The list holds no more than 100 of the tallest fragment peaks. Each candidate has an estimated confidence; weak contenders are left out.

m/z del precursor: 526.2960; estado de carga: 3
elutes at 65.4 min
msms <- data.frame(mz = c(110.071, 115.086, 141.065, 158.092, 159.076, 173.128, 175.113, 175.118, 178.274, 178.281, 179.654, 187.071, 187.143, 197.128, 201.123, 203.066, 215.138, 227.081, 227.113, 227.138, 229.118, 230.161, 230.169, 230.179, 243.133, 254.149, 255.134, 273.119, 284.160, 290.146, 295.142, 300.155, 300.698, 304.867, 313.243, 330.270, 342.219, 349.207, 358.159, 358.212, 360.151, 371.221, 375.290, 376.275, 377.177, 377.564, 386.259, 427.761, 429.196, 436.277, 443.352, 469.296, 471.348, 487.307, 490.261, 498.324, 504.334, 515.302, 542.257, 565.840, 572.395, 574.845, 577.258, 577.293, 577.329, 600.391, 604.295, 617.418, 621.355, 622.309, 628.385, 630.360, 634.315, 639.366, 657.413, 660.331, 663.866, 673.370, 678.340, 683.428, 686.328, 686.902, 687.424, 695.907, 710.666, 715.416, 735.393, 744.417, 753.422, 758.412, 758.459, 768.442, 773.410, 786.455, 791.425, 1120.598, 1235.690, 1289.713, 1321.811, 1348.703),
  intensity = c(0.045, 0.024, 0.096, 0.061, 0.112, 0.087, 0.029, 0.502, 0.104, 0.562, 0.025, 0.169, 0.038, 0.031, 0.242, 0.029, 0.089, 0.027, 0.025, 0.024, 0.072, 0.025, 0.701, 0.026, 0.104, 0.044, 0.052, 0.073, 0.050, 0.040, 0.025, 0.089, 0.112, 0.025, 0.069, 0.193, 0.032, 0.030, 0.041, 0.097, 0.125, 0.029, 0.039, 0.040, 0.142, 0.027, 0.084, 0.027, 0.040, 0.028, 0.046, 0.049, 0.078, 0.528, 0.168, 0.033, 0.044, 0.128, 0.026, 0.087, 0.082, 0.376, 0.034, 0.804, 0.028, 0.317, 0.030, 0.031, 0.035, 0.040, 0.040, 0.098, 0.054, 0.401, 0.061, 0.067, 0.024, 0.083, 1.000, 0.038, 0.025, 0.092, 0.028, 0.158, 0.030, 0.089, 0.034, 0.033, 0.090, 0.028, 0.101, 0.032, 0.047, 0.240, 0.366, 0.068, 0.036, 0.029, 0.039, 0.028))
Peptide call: ADLEK[+229.1629]LTSLSDR
Chance of being right: 99%
Elemental formula: C64[13C]4H118N17[15N]O24
Calculated monoisotopic mass: 1575.8671 Da
Precursor error: -0.6 ppm
Intensity explained: 72%
Cleavages seen: 11 of 11
Neutral mass: 1575.866 Da
Fragment annotation:
y1-NH3	158.092
a2	159.076
int. SL-CO	173.128
y1	175.118
b2	187.071
int. LT-CO	187.143
int. LT-H2O	197.128
int. SL	201.123
int. SD	203.066
int. LT	215.138
int. DL	229.118
intact tag	230.169
int. LE	243.133
y2-NH3	273.119
y2	290.146
b3	300.155
int. DLE	358.159
y3-NH3	360.151
y3	377.177
b4	429.196
int. K[+229.1629]L-CO	443.352
int. EK[+229.1629]-H2O	469.296
int. K[+229.1629]L	471.348
int. EK[+229.1629]	487.307
y4	490.261
y8-H2O^2	565.840
int. K[+229.1629]LT	572.395
y8^2	574.845
y5	577.293
int. LEK[+229.1629]	600.391
y9-H2O^2	630.360
y9^2	639.366
y6-H2O	660.331
y6	678.340
y10-H2O^2	686.902
y10^2	695.907
int. DLEK[+229.1629]	715.416
y11-H2O^2	744.417
y11^2	753.422
a5	758.459
b5-H2O	768.442
y7-H2O	773.410
b5	786.455
y7	791.425

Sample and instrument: Species listed for the study: Canis lupus familiaris and Angiostrongylus vasorum. Conditions of this sample: material: plasma (citrate); health: healthy; tmt channels: Angiostrongylus vasorum ESP-treated and PBS control, 5 dogs each; extract: post-polymer N-terminal peptides (TAILS). Digestion: trypsin. The peptide ions were fragmented by HCD; the mass spectrometer was Orbitrap Fusion Lumos.